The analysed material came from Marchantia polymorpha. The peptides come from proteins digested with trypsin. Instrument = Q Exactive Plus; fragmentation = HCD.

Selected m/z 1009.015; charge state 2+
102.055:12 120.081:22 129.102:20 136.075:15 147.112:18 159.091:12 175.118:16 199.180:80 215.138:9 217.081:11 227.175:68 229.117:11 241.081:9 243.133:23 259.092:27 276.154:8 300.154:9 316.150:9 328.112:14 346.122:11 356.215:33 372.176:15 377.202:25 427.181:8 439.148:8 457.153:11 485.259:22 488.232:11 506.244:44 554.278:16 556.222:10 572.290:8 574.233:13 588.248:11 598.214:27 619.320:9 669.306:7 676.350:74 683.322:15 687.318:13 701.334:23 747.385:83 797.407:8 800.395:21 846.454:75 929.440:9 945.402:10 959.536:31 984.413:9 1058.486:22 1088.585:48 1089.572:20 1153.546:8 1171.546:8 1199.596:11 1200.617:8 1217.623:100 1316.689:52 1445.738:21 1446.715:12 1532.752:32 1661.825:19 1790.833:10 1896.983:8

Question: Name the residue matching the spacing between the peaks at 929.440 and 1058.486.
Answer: The residue matching the gap of 129.046 is glutamate (E), residue mass 129.043.

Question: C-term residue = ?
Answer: K, lysine.

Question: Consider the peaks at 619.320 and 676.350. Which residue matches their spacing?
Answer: The peaks are 57.030 apart, matching glycine (G) with residue mass 57.021.

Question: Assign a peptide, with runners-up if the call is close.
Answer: LLEESEVEEIVAGIETEK (99%)

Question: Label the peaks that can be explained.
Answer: 102.06 (immonium E) | 129.10 (y1-H2O) | 147.11 (y1) | 199.18 (a2) | 215.14 (int(LE-CO)) | 217.08 (int(ES)) | 227.18 (b2) | 229.12 (int(EV)) | 241.08 (int(EE-H2O)) | 243.13 (int(LE)) | 259.09 (int(EE)) | 276.15 (y2) | 300.15 (int(GIE)) | 316.15 (int(SEV)) | 328.11 (int(EES-H2O)) | 346.12 (int(EES)) | 356.22 (b3) | 372.18 (int(LEE)) | 377.20 (y3) | 485.26 (b4) | 488.23 (y4-H2O) | 506.24 (y4) | 554.28 (b5-H2O) | 572.29 (b5) | 619.32 (y5) | 676.35 (y6) | 683.32 (b6-H2O) | 701.33 (b6) | 747.39 (y7) | 800.40 (b7) | 846.45 (y8) | 929.44 (b8) | 959.54 (y9) | 1058.49 (b9) | 1088.59 (y10) | 1153.55 (b10-H2O) | 1217.62 (y11) | 1316.69 (y12) | 1445.74 (y13) | 1532.75 (y14) | 1790.83 (y16)